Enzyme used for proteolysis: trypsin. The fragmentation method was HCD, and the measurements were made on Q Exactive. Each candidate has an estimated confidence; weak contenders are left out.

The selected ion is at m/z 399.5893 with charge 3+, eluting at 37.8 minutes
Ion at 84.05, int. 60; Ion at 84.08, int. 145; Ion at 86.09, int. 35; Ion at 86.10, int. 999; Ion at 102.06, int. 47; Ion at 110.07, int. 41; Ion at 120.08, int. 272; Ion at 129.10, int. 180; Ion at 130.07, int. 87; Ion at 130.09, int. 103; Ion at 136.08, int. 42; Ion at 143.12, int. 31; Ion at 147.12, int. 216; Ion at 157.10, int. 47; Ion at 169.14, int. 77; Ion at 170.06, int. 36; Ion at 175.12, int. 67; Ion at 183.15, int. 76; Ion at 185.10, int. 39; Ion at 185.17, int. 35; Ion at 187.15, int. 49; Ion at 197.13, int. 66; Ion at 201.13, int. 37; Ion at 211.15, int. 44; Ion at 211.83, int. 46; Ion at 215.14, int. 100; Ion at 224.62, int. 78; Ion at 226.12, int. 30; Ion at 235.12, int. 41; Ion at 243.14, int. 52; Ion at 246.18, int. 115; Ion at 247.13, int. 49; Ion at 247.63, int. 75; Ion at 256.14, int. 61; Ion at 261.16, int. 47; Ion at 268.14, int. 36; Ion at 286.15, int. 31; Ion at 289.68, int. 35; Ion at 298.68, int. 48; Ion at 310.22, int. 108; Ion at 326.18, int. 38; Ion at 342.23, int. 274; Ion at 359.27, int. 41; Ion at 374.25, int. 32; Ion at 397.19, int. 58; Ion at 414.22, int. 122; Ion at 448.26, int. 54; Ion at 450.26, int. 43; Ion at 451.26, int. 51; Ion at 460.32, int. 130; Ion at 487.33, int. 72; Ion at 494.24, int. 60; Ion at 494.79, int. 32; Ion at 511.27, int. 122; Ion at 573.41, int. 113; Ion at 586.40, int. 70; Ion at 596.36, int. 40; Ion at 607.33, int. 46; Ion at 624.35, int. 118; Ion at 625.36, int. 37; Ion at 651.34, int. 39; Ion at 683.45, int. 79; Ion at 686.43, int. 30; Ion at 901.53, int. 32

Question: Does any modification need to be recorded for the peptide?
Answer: Negative.

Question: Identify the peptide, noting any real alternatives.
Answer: QREPLLTLVK
Match confidence: 99%
Alternatives: n/a

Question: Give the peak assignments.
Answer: 86.10: L/I immonium, 147.12: y1, 129.10: y1-H2O, 84.08: K-NH3 immonium, 460.32: y4, 414.22: b3, 511.27: b4, 624.35: b5, 246.18: y2, 573.41: y5, 130.09: y1-NH3, 215.14: int(LT), 183.15: int(PL-CO), 247.63: b4-NH3^2, 197.13: int(LT-H2O), 256.14: b4^2, 84.05: E-H2O immonium, 494.24: b4-NH3, 397.19: b3-NH3, 247.13: b4-H2O^2, 187.15: int(LT-CO), 102.06: E immonium, 607.33: b5-NH3, 211.15: int(PL), 359.27: y3, 596.36: a5, 268.14: b2-NH3, 286.15: int(RE)

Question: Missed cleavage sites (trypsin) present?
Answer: Missed sites: 1, after R2.

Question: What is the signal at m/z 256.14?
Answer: The ion b4^2 gives the peak at m/z 256.14; it corresponds to the first 4 residues (QREP), charge 2+.

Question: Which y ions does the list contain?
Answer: y1, y2, y3, y4 and y5.

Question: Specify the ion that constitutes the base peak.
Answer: The ion at m/z 86.10 is L/I immonium, corresponding to the immonium ion of leucine or isoleucine.